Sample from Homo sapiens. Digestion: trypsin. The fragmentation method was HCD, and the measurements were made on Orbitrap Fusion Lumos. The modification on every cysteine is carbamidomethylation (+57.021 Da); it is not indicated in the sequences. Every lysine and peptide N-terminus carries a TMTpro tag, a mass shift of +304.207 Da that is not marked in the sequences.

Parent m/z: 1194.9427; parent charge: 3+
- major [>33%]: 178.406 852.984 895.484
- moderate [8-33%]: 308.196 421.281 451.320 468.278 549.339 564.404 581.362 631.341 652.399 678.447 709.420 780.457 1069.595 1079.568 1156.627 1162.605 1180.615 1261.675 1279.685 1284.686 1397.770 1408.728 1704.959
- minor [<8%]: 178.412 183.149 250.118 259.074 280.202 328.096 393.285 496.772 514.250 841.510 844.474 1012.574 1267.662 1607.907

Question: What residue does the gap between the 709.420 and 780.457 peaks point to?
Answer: Measured gap 71.037 versus residue mass 71.037: a match to alanine (A).

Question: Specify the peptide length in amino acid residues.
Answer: It has 27 residues.

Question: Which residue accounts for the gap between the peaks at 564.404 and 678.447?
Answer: Measured gap 114.043 versus residue mass 114.043: a match to asparagine (N).

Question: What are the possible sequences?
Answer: YLAGADPSTVEM(ox)CYPPIIQSGGNYNLK (confidence 99%)

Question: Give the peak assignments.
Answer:
ion	m/z
int(PPI)	308.20
int(PPII)	421.28
y_1	451.32
b_1	468.28
int(PSTVE)	514.25
int(PPIIQ)	549.34
y_2	564.40
b_2	581.36
b_3	652.40
y_3	678.45
b_4	709.42
b_5	780.46
y_4	841.51
y_13-17^2	844.47
y_13^2	852.98
b_6	895.48
y_6	1012.57
y_7	1069.60
b_8	1079.57
y_8	1156.63
b_9-18	1162.61
b_9	1180.62
b_10-18	1261.68
y_9-17	1267.66
b_10	1279.69
y_9	1284.69
y_10	1397.77
b_11	1408.73
y_12	1607.91
y_13	1704.96

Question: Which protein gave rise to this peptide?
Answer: FACT complex subunit SPT16 (SUPT16H, Q9Y5B9), residues 230 to 256.

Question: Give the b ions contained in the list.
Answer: b1, b2, b3, b4, b5, b6, b8, b9, b10 and b11.